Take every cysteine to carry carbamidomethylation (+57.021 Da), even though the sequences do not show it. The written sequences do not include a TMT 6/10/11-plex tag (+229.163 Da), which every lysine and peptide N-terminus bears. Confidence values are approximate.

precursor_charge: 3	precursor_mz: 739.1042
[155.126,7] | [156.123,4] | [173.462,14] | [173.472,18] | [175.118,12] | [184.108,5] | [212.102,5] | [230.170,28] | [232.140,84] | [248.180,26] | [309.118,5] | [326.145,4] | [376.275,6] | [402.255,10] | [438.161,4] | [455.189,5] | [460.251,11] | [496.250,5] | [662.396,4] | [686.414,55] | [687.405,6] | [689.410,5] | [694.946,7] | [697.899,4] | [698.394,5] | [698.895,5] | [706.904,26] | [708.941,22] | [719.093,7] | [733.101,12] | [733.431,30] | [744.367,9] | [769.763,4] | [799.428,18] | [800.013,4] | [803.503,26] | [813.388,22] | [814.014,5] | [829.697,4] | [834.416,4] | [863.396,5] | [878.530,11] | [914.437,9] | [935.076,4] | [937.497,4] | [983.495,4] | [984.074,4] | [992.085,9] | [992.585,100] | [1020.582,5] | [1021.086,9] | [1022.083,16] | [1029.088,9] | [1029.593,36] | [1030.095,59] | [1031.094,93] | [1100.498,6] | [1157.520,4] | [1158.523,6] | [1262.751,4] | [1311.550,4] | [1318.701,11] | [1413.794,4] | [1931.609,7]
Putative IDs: {"TKDQQKPIELDGR": 0.99}
Mods: only the fixed ones; Elemental formula: C88[13C]12H170N23[15N]3O29; Monoisotopic mass: 2214.2941 Da; Error: -1.5 ppm; Share of listed intensity explained: 43%; Cleavages seen: 7 of 12; Protein: RNA 3'-terminal phosphate cyclase domain-containing protein (CTHT_0014820, G0S1U2); Protein's organism: Chaetomium thermophilum
Annotation: 175.118 y1 | 232.140 y2 | 460.251 y4 | 799.428 y7 | 706.904 y10++ | 803.503 b3 | 402.255 b3++ | 708.941 b6++ | 814.014 b8++ | 878.530 b9++ | 935.076 b10++ | 992.585 b11++ | 697.899 y10-H2O++ | 698.394 y10-NH3++ | 984.074 b11-NH3++ | 733.101 p-H2O+++ | 733.431 p-NH3+++ | 230.170 tag ion | 698.895 y10-NH3++ M+1

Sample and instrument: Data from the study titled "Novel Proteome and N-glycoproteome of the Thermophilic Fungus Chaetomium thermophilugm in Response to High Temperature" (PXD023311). The sample originates from Thermochaetoides thermophila. Sample details: strain: CGMCC 3.17990; material: mycelium; medium: CCM medium; time: 3 days growth; temperature: 30, 50 and 55 °C mixed in one TMT set; fraction: 3. The proteins underwent trypsin digestion. Spectra were acquired by HCD fragmentation; the instrument was Q Exactive Plus.